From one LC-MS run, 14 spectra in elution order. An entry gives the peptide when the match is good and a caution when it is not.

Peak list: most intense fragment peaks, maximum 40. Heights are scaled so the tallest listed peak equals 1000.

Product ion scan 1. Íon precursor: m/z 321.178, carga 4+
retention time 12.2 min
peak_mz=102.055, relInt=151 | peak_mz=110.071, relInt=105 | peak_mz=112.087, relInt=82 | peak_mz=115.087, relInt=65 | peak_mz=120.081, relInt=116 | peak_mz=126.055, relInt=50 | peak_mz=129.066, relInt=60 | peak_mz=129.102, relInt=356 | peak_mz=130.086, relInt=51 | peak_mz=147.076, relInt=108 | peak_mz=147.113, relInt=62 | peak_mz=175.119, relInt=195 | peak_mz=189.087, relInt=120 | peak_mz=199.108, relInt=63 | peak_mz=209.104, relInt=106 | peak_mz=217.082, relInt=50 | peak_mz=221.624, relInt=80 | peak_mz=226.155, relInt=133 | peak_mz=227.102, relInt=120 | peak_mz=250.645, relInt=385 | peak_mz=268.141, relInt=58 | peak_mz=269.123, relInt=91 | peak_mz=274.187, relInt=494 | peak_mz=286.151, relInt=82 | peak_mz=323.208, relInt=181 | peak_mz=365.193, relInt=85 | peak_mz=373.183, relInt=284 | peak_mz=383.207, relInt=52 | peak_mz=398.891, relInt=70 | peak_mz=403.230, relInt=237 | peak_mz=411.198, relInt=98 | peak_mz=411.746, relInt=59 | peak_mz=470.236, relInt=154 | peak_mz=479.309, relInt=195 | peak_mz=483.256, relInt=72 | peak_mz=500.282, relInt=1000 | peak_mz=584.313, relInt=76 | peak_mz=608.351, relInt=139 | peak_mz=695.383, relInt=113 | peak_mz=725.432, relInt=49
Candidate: SSERPPKPEVR
Confidence: 0.99
Ions assigned: y1 +R at 175.119, y2 +V at 274.187, y3 +E at 403.230, y4 +P at 500.282, y4^2+ at 250.645, y6 +PK at 725.432, y7^2+ +P at 411.746, y10^3+ +SER at 398.891, y4-NH3 at 483.256, a2 at 147.076, int SE-CO at 189.087, int PE-CO at 199.108, int SE at 217.082, int PK at 226.155, int PE at 227.102, int ER-H2O at 268.141, int ER at 286.151, int PPK at 323.208, int ERP-H2O at 365.193, int SER at 373.183, int ERP at 383.207, int SERP at 470.236, int RPPK at 479.309, imm. E at 102.055, imm. R-NH3 at 112.087

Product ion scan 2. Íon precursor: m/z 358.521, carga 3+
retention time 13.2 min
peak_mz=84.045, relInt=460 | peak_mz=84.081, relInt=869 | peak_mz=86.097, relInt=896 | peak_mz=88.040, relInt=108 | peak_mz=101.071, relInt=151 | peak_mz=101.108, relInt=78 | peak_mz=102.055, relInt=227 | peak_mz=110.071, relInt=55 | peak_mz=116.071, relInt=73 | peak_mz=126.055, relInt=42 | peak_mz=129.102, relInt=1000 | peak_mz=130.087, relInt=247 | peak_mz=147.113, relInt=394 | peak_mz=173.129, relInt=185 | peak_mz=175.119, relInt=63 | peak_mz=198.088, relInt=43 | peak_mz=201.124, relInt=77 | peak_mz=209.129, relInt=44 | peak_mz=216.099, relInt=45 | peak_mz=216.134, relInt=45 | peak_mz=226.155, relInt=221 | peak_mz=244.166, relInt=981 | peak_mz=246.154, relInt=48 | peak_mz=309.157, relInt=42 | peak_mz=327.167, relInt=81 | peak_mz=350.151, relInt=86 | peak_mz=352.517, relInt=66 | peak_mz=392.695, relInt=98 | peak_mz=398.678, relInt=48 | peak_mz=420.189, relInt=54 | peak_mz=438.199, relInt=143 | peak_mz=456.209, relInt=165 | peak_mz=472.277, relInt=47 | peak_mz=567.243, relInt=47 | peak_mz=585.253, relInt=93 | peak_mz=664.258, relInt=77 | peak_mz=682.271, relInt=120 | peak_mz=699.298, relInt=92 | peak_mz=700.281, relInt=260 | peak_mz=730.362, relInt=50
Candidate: QSKEEDIPK
Confidence: 0.99
Ions assigned: y1 +K at 147.113, y2 +P at 244.166, y4 +DI at 472.277, y6 +EE at 730.362, b2 +QS at 216.099, y1-H2O at 129.102, y1-NH3 at 130.087, y2-H2O at 226.155, b2-H2O at 198.088, b3-NH3 at 327.167, b4-NH3 at 456.209, b5-NH3 at 585.253, b6-H2O at 699.298, b6-NH3 at 700.281, b6-H2O^2+ at 350.151, a1 at 101.071, p-H2O^3+ at 352.517, int SK at 216.134, imm. E-H2O at 84.045, imm. K-NH3 at 84.081, imm. L/I at 86.097, imm. D at 88.040, imm. K at 101.108, imm. E at 102.055

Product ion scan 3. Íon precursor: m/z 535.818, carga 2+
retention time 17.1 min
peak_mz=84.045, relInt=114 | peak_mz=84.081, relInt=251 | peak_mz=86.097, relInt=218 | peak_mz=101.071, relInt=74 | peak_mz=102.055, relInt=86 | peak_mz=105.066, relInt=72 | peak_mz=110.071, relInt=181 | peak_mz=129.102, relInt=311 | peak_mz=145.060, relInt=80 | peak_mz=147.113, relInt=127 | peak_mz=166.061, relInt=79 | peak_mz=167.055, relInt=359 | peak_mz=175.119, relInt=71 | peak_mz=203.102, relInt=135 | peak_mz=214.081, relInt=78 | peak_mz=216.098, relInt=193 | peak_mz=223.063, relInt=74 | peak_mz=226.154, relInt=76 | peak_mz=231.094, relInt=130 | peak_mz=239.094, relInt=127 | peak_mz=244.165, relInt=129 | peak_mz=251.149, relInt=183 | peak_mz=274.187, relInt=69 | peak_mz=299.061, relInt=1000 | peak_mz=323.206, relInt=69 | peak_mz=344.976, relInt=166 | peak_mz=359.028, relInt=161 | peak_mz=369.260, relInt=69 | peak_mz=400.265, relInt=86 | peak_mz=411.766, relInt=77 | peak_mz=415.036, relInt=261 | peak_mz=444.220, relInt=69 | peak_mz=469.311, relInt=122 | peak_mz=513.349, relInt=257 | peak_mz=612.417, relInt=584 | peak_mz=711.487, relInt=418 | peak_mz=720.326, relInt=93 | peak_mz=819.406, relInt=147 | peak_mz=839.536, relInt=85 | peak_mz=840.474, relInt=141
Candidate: GSSQVVLRPK
Confidence: 0.99
Ions assigned: y1 +K at 147.113, y2 +P at 244.165, y3 +R at 400.265, y4 +L at 513.349, y5 +V at 612.417, y6 +V at 711.487, y7 +Q at 839.536, b2 +GS at 145.060, y1-H2O at 129.102, y2-H2O at 226.154, y7-NH3^2+ at 411.766, b3-H2O at 214.081, int VLR at 369.260, imm. Q-NH3 at 84.045, imm. K-NH3 at 84.081, imm. L/I at 86.097, imm. Q at 101.071

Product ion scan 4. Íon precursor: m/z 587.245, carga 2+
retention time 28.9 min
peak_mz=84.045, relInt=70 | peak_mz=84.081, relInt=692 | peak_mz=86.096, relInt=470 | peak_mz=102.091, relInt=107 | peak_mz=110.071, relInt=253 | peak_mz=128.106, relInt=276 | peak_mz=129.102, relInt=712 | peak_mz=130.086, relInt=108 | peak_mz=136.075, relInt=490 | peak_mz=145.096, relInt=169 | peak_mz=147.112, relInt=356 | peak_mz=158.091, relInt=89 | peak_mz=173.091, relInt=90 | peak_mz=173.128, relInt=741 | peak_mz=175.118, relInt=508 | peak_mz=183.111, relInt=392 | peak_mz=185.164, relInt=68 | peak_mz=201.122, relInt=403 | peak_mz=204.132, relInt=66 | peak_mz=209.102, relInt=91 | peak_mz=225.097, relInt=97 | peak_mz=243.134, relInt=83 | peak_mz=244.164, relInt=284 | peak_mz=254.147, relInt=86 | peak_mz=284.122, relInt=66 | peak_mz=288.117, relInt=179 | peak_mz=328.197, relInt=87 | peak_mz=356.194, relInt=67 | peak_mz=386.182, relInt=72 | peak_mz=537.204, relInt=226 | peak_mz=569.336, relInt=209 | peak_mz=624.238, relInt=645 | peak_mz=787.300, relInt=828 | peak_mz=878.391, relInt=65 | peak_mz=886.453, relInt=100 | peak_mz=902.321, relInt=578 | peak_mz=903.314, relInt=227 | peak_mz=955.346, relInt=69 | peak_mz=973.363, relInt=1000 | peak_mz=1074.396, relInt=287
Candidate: VTADYSSC(cam)DR
Confidence: 0.99
Ions assigned: y1 +R at 175.118, y4 +SC(cam)D at 537.204, y5 +S at 624.238, y6 +Y at 787.300, y7 +D at 902.321, y8 +A at 973.363, b2 +VT at 201.122, y1-NH3 at 158.091, y8-H2O at 955.346, b2-H2O at 183.111, b3-H2O at 254.147, a2 at 173.128, a3 at 244.164, int TA-CO at 145.096, int TA at 173.091, int TAD at 288.117, imm. Y at 136.075

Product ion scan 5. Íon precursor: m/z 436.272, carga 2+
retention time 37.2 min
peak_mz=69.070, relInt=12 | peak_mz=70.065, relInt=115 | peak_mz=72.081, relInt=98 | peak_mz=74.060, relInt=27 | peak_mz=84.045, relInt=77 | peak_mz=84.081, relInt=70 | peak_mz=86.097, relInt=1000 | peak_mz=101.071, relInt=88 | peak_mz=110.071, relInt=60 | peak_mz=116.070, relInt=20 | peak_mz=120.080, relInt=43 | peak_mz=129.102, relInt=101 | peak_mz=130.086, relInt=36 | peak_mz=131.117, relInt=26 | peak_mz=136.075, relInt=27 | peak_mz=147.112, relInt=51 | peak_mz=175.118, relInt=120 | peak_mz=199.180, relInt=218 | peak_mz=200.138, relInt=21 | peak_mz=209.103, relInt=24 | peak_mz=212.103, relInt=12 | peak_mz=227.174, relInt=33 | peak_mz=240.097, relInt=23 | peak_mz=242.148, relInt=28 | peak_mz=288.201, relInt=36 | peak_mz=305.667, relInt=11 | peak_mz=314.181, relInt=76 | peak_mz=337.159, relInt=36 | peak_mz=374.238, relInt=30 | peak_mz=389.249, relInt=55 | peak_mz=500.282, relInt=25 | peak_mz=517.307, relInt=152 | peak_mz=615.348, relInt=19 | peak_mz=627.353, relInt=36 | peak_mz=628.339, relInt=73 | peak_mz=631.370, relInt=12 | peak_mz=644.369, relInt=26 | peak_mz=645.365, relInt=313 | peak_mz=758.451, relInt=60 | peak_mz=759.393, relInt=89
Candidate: LLQQTLR
Confidence: 0.75
Competing matches: LIQQTIR - 0.10; ILQQTLR - 0.10
The sequence fits with Ile and with Leu.
Ions assigned (first sequence): y1 +R at 175.118, y2 +L at 288.201, y3 +T at 389.249, y4 +Q at 517.307, y5 +Q at 645.365, y6 +L at 758.451, b2 +LL at 227.174, y4-NH3 at 500.282, y5-H2O at 627.353, y5-NH3 at 628.339, y5-H2O^2+ at 314.181, a2 at 199.180, int LQ at 242.148, imm. T at 74.060, imm. Q-NH3 at 84.045, imm. L/I at 86.097, imm. Q at 101.071

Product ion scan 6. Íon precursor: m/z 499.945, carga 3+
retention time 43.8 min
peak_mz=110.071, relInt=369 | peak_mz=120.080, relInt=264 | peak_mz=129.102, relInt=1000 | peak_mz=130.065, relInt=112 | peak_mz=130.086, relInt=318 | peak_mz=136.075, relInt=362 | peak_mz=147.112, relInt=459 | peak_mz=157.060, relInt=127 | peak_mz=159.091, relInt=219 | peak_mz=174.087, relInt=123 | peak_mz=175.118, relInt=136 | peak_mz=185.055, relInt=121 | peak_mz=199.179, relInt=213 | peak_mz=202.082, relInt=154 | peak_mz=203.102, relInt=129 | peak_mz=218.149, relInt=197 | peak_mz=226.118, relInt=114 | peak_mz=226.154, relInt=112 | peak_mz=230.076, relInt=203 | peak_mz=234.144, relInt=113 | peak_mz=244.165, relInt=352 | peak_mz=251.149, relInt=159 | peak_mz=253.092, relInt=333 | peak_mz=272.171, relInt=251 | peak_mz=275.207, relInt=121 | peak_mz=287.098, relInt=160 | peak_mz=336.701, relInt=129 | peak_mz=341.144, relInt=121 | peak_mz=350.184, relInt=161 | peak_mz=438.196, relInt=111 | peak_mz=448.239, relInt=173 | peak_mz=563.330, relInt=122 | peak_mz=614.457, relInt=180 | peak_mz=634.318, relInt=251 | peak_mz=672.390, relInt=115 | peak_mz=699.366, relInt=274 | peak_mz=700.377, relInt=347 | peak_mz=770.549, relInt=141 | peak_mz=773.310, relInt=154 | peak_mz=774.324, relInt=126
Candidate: AQLHLHVPEGATPK
Confidence: 0.90
Ions assigned: y1 +K at 147.112, y2 +P at 244.165, y7 at 699.366, y7^2+ at 350.184, b5 at 563.330, b6 +H at 700.377, y1-H2O at 129.102, y1-NH3 at 130.086, y2-H2O at 226.154, a6 at 672.390, imm. H at 110.071

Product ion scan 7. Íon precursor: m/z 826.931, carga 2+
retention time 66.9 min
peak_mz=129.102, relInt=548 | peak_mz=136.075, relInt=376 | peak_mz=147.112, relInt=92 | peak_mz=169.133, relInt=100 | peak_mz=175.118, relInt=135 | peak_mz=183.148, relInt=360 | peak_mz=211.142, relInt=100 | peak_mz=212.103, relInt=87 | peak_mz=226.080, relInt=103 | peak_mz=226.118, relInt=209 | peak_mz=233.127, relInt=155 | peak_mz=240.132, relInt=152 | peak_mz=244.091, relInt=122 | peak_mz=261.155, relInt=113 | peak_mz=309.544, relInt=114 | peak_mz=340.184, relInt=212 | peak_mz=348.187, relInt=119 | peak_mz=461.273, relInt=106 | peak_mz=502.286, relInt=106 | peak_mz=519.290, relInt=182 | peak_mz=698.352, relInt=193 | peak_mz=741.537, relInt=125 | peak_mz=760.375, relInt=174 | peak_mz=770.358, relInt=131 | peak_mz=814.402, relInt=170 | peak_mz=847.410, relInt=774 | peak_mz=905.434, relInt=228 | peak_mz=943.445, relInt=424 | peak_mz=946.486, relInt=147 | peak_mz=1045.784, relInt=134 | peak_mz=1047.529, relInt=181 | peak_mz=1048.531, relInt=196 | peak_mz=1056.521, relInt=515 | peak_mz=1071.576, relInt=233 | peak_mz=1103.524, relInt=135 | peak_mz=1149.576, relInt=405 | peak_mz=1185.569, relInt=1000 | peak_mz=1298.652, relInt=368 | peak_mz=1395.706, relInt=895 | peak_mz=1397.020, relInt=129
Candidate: KEPIEIEEENGPIR
Confidence: 0.99
Ions assigned: y1 +R at 175.118, y7 at 814.402, y8 +E at 943.445, y9 +I at 1056.521, y10 +E at 1185.569, y11 +I at 1298.652, y12 +P at 1395.706, y12^2+ at 698.352, b2-H2O at 240.132, int EPI at 340.184
Probable co-eluting peptide: ENPYTTVSPSDISNK (2+), giving y1 at 147.112, b2 at 244.091, y2 at 261.155, y3 at 348.187, y4 at 461.273, y7 at 760.375, y8 at 847.410, y10 at 1047.529

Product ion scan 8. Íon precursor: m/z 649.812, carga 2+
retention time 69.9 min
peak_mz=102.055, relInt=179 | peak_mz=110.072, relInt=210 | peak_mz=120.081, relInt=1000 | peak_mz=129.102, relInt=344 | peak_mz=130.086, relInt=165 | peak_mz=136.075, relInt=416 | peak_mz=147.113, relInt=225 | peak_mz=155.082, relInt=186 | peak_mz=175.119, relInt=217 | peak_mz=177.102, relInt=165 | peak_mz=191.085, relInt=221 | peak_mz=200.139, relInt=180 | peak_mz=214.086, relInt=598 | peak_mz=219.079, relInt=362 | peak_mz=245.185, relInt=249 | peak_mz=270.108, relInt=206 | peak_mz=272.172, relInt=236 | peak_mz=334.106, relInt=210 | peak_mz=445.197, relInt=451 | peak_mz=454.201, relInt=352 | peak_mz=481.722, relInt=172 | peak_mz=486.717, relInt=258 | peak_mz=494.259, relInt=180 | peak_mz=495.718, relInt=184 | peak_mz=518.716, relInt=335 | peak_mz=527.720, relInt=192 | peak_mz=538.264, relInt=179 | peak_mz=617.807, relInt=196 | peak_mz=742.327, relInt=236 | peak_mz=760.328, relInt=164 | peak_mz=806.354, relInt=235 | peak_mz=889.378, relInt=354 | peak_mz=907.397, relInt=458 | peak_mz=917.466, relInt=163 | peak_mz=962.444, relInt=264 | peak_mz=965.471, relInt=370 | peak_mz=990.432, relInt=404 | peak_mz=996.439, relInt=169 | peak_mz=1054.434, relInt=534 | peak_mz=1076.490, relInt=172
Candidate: FM(ox)ERPETM(ox)LL
Confidence: 0.90
Ions assigned: y2 +LL at 245.185, b6 at 806.354, b7 +T at 907.397, b7^2+ at 454.201, b8 +M(ox) at 1054.434, b8^2+ at 527.720, b7-H2O at 889.378, b7-H2O^2+ at 445.197, b8-CH4SO at 990.432, b8-H2O^2+ at 518.716, p-CH4SO^2+ at 617.807, imm. E at 102.055, imm. F at 120.081

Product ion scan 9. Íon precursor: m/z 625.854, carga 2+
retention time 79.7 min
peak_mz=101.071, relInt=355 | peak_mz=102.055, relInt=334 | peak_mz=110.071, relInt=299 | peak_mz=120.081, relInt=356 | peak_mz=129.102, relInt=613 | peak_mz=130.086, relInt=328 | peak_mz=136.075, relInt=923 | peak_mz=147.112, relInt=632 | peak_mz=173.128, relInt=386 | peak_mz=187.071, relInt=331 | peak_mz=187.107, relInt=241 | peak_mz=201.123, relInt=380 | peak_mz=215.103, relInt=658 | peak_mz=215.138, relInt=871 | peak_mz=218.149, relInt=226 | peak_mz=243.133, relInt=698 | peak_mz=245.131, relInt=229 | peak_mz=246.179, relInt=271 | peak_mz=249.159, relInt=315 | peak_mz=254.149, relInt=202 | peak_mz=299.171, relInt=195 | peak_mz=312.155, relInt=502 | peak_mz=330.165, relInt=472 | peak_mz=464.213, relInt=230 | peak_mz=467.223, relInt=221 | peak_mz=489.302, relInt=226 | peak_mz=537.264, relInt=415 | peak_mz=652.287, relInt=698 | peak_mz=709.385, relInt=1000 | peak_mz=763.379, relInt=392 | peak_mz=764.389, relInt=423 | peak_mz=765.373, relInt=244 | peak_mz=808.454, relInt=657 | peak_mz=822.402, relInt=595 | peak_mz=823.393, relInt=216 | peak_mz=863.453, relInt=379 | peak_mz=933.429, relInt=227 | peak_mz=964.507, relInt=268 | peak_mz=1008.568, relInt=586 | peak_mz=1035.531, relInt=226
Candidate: LESLVGYSGVVK
Confidence: 0.99
Ions assigned: y1 +K at 147.112, y2 +V at 246.179, y5 +SGV at 489.302, y7 +GY at 709.385, y8 +V at 808.454, y10 +SL at 1008.568, b2 +LE at 243.133, b3 +S at 330.165, y1-H2O at 129.102, y1-NH3 at 130.086, b3-H2O at 312.155, a2 at 215.138, int SL-CO at 173.128, int SL at 201.123, imm. E at 102.055, imm. Y at 136.075

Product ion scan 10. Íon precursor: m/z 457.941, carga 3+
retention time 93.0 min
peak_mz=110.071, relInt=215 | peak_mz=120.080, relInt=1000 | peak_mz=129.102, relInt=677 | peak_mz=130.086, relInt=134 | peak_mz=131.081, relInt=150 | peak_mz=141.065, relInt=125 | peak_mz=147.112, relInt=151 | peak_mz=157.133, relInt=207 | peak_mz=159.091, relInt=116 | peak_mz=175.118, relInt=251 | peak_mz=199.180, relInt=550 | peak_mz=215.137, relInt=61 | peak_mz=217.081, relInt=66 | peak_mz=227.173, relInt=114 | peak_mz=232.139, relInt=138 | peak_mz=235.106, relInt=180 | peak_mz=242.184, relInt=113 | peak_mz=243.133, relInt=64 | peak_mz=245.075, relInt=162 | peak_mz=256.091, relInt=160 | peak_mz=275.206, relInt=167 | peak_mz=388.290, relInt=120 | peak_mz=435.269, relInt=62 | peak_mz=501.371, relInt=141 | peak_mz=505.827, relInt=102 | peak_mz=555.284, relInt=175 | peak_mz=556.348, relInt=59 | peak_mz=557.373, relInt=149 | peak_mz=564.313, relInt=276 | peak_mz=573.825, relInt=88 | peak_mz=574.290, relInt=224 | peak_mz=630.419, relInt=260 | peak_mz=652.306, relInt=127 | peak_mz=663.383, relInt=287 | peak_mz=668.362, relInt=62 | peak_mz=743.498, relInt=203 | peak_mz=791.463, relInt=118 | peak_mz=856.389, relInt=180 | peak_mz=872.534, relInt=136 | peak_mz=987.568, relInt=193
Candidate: LIGTDELELLKK
Confidence: 0.99
Ions assigned: y1 +K at 147.112, y2 +K at 275.206, y3 +L at 388.290, y4 +L at 501.371, y5 +E at 630.419, y6 +L at 743.498, y7 +E at 872.534, y8 +D at 987.568, b2 +LI at 227.173, y1-H2O at 129.102, y1-NH3 at 130.086, y10-H2O^2+ at 564.313, a2 at 199.180

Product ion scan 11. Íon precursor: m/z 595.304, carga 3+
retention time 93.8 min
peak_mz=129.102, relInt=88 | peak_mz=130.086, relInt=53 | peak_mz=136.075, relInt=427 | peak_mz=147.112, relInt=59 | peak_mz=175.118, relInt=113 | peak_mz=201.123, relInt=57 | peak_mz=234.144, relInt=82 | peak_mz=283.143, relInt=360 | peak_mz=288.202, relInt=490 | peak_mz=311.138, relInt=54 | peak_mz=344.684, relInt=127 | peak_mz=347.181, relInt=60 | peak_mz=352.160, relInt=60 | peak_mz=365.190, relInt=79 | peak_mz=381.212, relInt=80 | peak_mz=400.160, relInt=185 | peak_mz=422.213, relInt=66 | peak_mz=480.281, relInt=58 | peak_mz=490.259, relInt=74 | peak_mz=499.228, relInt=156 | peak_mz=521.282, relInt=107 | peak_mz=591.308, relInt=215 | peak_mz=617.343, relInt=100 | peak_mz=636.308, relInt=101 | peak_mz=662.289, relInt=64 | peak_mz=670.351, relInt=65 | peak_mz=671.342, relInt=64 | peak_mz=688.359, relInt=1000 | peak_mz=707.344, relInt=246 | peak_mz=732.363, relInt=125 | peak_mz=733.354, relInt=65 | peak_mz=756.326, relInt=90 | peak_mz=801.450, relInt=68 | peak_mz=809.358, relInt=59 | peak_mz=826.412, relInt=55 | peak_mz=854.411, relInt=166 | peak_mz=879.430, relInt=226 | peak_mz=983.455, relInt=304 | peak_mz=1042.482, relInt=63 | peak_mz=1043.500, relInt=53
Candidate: NLHGVDAFEIPTSDLR
Confidence: 0.99
Ions assigned: y1 +R at 175.118, y2 +L at 288.202, y4 +SD at 490.259, y5 +T at 591.308, y6 +P at 688.359, y6^2+ at 344.684, y7 +I at 801.450, b3 +NLH at 365.190, b4 +G at 422.213, b5 +V at 521.282, b6 +D at 636.308, b7 +A at 707.344, b8 +F at 854.411, b9 +E at 983.455, y6-H2O at 670.351, b3-H2O at 347.181, a8 at 826.412

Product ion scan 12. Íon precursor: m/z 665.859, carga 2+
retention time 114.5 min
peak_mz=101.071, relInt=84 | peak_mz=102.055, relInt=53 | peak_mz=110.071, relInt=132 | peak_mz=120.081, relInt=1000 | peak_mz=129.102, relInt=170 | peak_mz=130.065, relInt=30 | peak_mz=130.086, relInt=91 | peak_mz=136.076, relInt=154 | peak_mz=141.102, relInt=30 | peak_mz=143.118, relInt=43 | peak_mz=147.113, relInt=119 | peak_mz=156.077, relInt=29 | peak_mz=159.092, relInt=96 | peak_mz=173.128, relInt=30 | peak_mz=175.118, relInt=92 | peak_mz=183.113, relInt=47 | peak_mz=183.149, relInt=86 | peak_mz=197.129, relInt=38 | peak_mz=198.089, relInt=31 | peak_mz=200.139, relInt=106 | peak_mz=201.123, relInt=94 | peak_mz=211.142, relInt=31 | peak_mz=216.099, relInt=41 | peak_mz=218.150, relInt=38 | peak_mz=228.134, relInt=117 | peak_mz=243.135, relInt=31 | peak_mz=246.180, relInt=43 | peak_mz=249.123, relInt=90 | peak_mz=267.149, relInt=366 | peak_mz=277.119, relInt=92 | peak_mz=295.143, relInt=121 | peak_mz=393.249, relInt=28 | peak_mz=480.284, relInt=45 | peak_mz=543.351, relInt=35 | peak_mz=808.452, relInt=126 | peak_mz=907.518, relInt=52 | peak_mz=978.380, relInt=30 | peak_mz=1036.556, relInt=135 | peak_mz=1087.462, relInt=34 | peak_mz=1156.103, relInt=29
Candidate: FFEVSQLSFVK
Confidence: 0.99
Ions assigned: y1 +K at 147.113, y2 +V at 246.180, y3 +F at 393.249, y4 +S at 480.284, y7 +SQL at 808.452, y8 +V at 907.518, y9 +E at 1036.556, b2 +FF at 295.143, y1-H2O at 129.102, y1-NH3 at 130.086, a2 at 267.149, int LS-CO at 173.128, int LS-H2O at 183.113, int SQ-H2O at 198.089, int LS at 201.123, int SQ at 216.099, int FE-CO at 249.123, int FE at 277.119, imm. Q at 101.071, imm. E at 102.055, imm. F at 120.081

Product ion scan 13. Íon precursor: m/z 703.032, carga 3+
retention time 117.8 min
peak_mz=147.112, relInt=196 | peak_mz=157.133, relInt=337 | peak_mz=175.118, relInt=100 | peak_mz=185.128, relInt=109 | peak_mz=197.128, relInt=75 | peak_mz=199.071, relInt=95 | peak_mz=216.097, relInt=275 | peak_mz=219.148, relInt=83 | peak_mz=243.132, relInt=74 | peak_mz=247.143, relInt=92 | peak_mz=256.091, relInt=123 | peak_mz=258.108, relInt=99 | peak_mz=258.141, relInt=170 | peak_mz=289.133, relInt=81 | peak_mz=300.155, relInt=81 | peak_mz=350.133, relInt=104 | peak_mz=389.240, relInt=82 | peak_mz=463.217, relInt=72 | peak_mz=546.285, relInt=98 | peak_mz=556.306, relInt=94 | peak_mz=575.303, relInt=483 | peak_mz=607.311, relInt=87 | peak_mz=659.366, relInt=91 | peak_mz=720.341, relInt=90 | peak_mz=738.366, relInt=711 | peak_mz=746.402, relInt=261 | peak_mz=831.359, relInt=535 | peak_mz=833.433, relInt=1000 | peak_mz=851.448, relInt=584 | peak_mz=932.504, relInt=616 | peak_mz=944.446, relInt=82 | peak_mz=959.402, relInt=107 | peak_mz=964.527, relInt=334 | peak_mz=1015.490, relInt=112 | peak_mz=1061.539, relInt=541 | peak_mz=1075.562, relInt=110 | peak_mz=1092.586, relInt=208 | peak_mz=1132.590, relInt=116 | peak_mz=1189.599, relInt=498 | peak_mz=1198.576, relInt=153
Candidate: AIC(cam)KDDQLAQLLYGELEK
Confidence: 0.99
Ions assigned: y1 +K at 147.112, y3 +LE at 389.240, y5 +GE at 575.303, y6 +Y at 738.366, y7 +L at 851.448, y8 +L at 964.527, y9 +Q at 1092.586, b2 +AI at 185.128, b7 at 831.359, b8 +L at 944.446, b9 +A at 1015.490, y2-H2O at 258.141, y7-H2O at 833.433, y9-NH3 at 1075.562, a2 at 157.133, int EL at 243.132, int C(cam)K at 289.133, int GEL at 300.155, int YGE at 350.133, int LYGE at 463.217

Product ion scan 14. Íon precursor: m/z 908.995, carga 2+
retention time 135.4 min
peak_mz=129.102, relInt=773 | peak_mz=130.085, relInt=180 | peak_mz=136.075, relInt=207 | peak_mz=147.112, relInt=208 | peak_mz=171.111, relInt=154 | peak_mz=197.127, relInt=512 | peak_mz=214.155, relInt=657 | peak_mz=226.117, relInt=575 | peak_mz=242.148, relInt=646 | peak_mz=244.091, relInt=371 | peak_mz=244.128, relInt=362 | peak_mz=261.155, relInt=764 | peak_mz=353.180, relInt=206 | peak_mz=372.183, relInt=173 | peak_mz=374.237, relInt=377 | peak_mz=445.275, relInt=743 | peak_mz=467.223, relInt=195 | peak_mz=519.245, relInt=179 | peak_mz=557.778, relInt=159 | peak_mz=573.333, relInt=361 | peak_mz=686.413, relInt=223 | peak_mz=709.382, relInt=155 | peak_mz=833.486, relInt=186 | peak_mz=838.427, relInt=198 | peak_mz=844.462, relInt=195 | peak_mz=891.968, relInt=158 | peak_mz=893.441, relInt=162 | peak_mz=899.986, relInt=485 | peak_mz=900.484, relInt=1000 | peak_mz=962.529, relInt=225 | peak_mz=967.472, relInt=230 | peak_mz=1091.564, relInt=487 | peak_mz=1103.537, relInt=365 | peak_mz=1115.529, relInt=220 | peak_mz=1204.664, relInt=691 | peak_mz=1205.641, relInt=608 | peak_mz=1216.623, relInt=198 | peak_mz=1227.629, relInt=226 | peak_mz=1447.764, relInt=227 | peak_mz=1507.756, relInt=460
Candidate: QIQDKLEEFIQALNK
Confidence: 0.99
Ions assigned: y1 +K at 147.112, y2 +N at 261.155, y3 +L at 374.237, y4 +A at 445.275, y5 +Q at 573.333, y6 +I at 686.413, y7 +F at 833.486, y8 +E at 962.529, y9 +E at 1091.564, y10 +L at 1204.664, y12 +DK at 1447.764, b2 +QI at 242.148, y1-H2O at 129.102, y1-NH3 at 130.085, y2-NH3 at 244.128, b3-NH3 at 353.180, b4-H2O at 467.223, b6-NH3 at 709.382, b7-NH3 at 838.427, b8-NH3 at 967.472, b9-NH3^2+ at 557.778, b10-NH3 at 1227.629, a2 at 214.155, p-H2O^2+ at 899.986, p-NH3^2+ at 900.484, int QD at 244.091, int QDK at 372.183, int LEEF at 519.245

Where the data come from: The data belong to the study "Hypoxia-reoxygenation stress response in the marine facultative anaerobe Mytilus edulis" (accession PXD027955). Taxonomy: Mytilus edulis. Sample conditions: material: digestive gland mitochondria; extract: phosphoprotein enrichment; treatment: normoxic control. Proteins were proteolysed with trypsin. Run on Q Exactive.